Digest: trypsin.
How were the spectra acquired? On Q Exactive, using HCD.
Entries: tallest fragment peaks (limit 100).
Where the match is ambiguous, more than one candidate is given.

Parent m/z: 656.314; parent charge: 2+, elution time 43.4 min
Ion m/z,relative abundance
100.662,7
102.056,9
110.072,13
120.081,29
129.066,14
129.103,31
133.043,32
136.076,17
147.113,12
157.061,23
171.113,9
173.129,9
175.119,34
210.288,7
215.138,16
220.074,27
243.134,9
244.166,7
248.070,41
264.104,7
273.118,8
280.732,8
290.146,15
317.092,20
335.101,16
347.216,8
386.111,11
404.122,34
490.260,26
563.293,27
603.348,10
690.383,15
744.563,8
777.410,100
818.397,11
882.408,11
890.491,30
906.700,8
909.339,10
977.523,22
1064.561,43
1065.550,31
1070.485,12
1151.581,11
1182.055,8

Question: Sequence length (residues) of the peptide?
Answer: It contains 12 residues.

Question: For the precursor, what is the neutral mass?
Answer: 1310.613 Da, calculated as (m/z − 1.00728) × 2.

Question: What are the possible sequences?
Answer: C(cam)SSSISSISLDR
Chance of being right: 0.99

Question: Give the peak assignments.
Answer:
ion	m/z
a1	133.043
y1	175.119
a2	220.074
b2	248.070
y2-NH3	273.118
y2	290.146
b3-H2O	317.092
b3	335.101
b4-H2O	404.122
y4	490.260
y5	603.348
y6	690.383
y7	777.410
y8	890.491
y9	977.523
y10	1064.561
y11	1151.581

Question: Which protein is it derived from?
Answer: F-box only protein 15 (Fbxo15, A0A494BAM1), residues 68 to 79.

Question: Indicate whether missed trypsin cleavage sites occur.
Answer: No missed sites.

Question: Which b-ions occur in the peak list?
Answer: b2 and b3.

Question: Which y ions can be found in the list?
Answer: y1, y2, y4, y5, y6, y7, y8, y9, y10 and y11.